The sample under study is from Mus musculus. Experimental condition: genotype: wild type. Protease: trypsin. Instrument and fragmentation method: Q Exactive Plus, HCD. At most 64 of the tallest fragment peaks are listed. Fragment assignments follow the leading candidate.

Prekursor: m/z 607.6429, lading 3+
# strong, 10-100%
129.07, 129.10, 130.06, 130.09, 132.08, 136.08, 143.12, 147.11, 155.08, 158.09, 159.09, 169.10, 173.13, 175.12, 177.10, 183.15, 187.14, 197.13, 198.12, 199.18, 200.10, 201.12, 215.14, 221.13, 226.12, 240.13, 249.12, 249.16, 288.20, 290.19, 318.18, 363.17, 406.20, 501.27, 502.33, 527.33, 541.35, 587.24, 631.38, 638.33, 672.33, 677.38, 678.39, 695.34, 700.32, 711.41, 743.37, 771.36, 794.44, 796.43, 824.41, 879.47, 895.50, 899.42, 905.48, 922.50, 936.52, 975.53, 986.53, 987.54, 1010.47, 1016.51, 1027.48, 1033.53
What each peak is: imm(Y) at 136.08 | y_1-NH3 at 158.09 | y_1 at 175.12 | int(TI-CO) at 187.14 | int(TI-H2O) at 197.13 | int(AQ) at 200.10 | int(TI) at 215.14 | y_2 at 288.20 | y_4 at 502.33 | b_4 at 587.24 | y_5 at 631.38 | a_5 at 672.33 | b_5 at 700.32 | a_6 at 743.37 | b_6 at 771.36 | y_6 at 794.44 | b_7 at 899.42 | y_7-NH3 at 905.48 | y_7 at 922.50 | b_8 at 1027.48 | y_8-NH3 at 1033.53
Rank 1: [+57.0215]-DREELAQQYETILR
Confidence: toss-up, 55%
Could also be: DREE[+57.0215]LAQQYETILR (long shot, 5%); DRE[+57.0215]ELAQQYETILR (long shot, 5%); D[+57.0215]REELAQQYETILR (long shot, 5%)
Neutral mass: 1819.907 Da